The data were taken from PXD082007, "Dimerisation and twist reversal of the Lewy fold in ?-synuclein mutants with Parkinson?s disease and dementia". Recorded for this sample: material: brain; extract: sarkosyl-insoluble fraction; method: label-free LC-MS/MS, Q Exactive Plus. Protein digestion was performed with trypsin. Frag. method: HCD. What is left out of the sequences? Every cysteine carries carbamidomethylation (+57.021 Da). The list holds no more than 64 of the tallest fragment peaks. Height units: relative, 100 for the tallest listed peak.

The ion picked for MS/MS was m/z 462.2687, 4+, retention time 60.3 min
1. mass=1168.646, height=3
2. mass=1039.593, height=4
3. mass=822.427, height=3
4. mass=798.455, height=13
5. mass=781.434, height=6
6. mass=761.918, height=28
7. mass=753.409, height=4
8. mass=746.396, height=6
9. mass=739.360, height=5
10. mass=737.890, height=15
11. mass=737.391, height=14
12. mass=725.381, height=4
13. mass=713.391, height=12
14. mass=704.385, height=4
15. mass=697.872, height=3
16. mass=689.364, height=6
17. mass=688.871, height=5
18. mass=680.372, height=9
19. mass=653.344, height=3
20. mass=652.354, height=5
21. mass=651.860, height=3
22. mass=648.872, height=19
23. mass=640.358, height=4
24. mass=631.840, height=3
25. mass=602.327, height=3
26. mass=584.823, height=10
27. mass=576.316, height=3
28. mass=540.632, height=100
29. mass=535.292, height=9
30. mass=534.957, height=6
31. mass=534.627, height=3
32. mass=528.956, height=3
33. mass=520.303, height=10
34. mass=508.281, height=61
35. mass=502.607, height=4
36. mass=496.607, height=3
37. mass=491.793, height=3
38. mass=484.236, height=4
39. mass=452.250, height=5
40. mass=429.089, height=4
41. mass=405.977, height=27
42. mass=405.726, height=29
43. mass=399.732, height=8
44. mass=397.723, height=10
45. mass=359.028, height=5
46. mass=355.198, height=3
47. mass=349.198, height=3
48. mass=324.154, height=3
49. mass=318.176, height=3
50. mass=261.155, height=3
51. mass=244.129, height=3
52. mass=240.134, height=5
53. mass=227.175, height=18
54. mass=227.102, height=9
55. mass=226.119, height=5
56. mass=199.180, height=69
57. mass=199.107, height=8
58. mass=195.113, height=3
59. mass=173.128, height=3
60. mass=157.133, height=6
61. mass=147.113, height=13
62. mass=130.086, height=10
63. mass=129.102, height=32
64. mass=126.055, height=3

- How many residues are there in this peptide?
  A total of 17 residues.

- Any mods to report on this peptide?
  No, there is none to report.

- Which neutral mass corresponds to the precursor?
  Mass (neutral) 1845.046 Da, computed as (m/z − 1.00728) × 4.

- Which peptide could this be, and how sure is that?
  - ILPPEKEGALPRQVGNK (0.99)

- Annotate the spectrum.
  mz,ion
129.10,y1-18
130.09,y1-17
147.11,y1
195.11,internal-PP
199.11,internal-PE-28
199.18,a2
227.10,internal-PE
227.18,b2
244.13,y2-17
261.16,y2
318.18,y3
324.15,internal-PPE
355.20,internal-PEK
399.73,y7^2
405.73,y15^4
405.98,y15^4 isotope
452.25,internal-PPEK
484.24,internal-PEKE
491.79,y9^2
508.28,y14^3
520.30,y10^2
540.63,y15^3
576.32,y11-17^2
584.82,y11^2
640.36,y12-17^2
648.87,y12^2
652.35,internal-PRQVGN
704.39,y13-18^2
713.39,y13^2
753.41,y14-17^2
761.92,y14^2
781.43,y7-17
798.46,y7
1039.59,y10
1168.65,y11